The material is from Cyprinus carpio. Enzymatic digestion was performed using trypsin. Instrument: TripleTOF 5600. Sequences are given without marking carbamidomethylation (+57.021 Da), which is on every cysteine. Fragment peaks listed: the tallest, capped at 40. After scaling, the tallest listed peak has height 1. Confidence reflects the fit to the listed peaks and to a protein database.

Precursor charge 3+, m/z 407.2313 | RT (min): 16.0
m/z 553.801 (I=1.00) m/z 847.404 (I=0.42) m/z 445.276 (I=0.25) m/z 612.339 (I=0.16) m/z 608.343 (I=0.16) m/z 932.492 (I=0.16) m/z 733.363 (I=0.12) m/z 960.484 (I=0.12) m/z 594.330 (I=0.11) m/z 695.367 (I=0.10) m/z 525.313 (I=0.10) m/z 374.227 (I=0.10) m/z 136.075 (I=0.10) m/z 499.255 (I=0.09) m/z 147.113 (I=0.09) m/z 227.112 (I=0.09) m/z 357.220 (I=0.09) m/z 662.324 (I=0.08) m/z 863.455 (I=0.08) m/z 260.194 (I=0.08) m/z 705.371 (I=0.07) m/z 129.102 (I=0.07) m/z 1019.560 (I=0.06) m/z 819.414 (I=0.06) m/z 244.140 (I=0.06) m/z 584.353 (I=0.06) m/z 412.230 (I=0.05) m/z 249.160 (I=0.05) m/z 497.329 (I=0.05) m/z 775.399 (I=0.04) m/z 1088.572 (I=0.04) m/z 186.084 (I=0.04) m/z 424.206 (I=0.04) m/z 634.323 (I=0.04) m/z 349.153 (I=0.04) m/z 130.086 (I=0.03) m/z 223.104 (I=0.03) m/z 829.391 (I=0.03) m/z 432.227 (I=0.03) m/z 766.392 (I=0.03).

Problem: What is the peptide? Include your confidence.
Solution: LSRPASYANIK, 0.99

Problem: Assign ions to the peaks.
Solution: y1+ (147.113); y2+ (260.194); y4+ (445.276); y5+ (608.343); y6+ (695.367); y7+ (766.392); y8+ (863.455); y8++ (432.227); y9+ (1019.560); y10++ (553.801); b3+ (357.220); b5+ (525.313); b6+ (612.339); b7+ (775.399); b9+ (960.484); y1-H2O+ (129.102); y1-NH3+ (130.086); y10-H2O+ (1088.572); b6-H2O+ (594.330); a9+ (932.492); int AN (186.084); int SR (244.140); int SRPA (412.230); Y immonium (136.075)

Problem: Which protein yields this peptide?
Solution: glyceraldehyde-3-phosphate dehydrogenase (phosphorylating) (LOC109087738, A0A9Q9Z0B7), residues 315 to 325; the same sequence is also encoded elsewhere (other genes: 14).

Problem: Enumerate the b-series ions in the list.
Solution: b3, b5, b6, b7 and b9.

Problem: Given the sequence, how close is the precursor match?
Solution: The m/z should be 407.2313 in theory, so the error is 0.0 ppm.